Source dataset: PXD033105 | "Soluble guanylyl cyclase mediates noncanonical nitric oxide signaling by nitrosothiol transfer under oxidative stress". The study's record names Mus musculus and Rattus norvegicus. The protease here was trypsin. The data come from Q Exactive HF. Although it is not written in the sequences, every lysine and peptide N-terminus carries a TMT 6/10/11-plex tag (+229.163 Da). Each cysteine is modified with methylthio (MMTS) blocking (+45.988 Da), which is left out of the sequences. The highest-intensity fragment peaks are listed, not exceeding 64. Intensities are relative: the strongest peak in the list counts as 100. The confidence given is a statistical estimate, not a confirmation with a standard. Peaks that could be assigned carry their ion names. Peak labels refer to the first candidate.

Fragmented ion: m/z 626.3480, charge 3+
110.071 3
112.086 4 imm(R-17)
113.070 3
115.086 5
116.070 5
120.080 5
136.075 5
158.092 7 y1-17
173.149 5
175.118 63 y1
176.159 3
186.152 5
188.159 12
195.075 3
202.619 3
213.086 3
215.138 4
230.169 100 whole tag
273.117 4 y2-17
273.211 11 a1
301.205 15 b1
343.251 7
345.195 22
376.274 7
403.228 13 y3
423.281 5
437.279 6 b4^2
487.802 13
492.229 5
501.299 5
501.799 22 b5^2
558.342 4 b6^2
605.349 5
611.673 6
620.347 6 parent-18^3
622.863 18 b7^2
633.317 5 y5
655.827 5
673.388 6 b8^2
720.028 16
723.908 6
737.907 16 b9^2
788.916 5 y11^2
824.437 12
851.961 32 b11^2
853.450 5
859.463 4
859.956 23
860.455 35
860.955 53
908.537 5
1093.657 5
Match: ASKQELETELDR, 99%
PTMs: only the fixed ones
Molecular formula: C74[13C]8H139N19[15N]2O28
Calculated mass: 1876.0308 Da
Error: -4.6 ppm
Share of listed intensity explained: 52%
Bond coverage: 8 of 11
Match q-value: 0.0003
Protein: Golgin subfamily A member 5 (Golga5, Q3ZU82)
Residues: 523-534
Organism: Rattus norvegicus
Precursor neutral mass: 1876.022 Da
Order not fixed by the main ion series: S2-Q4, L10-D11